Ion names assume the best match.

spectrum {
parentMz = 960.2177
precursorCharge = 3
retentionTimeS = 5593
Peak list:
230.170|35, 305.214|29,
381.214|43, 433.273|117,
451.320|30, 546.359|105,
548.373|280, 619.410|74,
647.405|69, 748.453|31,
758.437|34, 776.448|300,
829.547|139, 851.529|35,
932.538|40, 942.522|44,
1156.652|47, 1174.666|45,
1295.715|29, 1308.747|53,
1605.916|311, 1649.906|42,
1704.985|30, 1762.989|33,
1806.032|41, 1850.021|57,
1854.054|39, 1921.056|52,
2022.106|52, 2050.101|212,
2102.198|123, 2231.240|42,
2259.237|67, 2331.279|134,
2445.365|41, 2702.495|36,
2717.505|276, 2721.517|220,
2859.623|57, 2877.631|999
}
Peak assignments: no assignments
Rank 1: unidentified
Measured neutral mass: 2877.631 Da

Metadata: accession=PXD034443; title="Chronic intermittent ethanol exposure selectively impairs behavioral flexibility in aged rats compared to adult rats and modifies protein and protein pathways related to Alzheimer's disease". Sample origin: Rattus norvegicus. Protein digestion was performed with trypsin. Instrument for these spectra: Q Exactive HF.